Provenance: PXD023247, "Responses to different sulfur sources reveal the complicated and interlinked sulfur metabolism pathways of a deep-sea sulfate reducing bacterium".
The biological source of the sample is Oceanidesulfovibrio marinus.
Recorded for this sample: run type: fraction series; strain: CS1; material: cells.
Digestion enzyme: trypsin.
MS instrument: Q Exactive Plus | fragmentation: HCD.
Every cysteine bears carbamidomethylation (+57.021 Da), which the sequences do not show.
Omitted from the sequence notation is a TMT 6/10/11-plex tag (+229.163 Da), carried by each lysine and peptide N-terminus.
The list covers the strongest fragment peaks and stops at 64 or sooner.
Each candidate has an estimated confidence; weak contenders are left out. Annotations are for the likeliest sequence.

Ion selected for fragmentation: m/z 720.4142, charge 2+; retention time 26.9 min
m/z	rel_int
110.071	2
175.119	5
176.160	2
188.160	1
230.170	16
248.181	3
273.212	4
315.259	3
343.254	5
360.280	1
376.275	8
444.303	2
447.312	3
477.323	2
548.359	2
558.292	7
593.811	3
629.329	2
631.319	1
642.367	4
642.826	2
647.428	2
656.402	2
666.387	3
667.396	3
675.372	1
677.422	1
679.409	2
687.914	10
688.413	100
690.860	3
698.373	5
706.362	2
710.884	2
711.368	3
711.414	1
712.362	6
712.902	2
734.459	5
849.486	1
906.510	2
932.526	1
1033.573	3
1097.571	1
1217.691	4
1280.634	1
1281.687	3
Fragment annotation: y1 +K at 376.275; y2 +A at 447.312; y4 +SL at 647.428; y5 +S at 734.459; y6 +D at 849.486; y8 +TM[Oxidation] at 1097.571; b1 +L at 343.254; b2 +T at 444.303; b4 +M[Oxidation]D at 706.362; y7-CH4SO at 932.526; y8-CH4SO at 1033.573; b4-CH4SO at 642.367; a1 at 315.259; prec-CH4SO++ at 688.413; cleaved tag at 230.170
Candidate: LTM[Oxidation]DSSLAK - good
Modifications: oxidation on M3 | Theoretical neutral mass: 1438.8107 Da | Matched intensity: 63% | Backbone bonds with an ion: 7 of 8 | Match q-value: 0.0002 | From protein: Alcohol dehydrogenase (DQK91_04400, A0A6P1ZLB7) | Protein's organism: Oceanidesulfovibrio marinus | Precursor neutral mass: 1438.814 Da